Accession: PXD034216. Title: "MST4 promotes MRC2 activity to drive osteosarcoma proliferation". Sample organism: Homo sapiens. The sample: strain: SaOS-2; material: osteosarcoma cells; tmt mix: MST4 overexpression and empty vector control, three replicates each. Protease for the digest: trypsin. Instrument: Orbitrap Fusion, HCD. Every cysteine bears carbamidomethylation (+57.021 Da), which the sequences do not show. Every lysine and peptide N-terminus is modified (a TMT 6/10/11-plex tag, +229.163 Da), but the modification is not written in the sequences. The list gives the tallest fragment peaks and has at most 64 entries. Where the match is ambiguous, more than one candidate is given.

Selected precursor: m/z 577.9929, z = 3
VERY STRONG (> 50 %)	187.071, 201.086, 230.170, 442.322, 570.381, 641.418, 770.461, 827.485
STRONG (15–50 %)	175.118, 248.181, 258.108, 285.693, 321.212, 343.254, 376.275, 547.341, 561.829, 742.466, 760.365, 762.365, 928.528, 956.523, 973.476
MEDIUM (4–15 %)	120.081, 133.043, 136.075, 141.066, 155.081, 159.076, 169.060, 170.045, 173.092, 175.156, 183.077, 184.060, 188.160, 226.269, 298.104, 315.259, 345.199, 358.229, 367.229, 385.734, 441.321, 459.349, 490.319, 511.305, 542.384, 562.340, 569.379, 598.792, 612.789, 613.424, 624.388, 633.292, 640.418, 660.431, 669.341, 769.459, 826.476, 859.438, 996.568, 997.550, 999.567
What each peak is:
  230.170 cleaved tag
  760.365 b5
  547.341 y3
  376.275 y1
  742.466 y5-NH3
  973.476 b7
  859.438 b6
  660.431 y4
  358.229 b1
  490.319 y2
Suggested sequence: QESADVNVIGNK
Probability: 90%
Error: +0.0 ppm
Share of listed intensity explained: 19%
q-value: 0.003
From protein: Histone acetyltransferase KAT6B (KAT6B, Q8WYB5)
Residues: 674-685
Organism: Homo sapiens
Precursor neutral mass: 1730.957 Da
Residues whose order the peaks leave open: E2-D5